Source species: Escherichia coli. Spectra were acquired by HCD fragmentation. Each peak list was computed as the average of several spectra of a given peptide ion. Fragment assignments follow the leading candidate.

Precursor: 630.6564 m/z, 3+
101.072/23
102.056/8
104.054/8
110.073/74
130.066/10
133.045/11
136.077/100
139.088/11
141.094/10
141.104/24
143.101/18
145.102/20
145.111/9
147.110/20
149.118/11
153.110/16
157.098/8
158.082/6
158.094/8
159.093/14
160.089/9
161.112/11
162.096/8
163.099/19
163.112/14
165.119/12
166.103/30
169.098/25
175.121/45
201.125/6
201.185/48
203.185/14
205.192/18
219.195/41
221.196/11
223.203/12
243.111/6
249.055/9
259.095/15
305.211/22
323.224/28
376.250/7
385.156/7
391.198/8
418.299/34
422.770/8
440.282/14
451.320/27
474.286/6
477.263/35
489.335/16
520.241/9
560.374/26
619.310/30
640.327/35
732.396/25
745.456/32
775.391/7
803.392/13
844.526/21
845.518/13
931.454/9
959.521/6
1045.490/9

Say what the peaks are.
101.072  Imm-Q
102.056  Imm-E
136.077  Imm-Y
158.094  y1-NH3
175.121  y1
305.211  whole tag
391.198  y3
477.263  b2
520.241  y4
619.310  y5
640.327  b3
732.396  y6
775.391  a4
803.392  b4
931.454  b5
959.521  y8
1045.490  b6

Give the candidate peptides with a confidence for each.
(itraq8)-GDYYQNLIVETDR
Conf.: almost certain

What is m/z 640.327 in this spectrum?
It is b3 at m/z 640.327: the first 3 residues (GDY), charge 1+.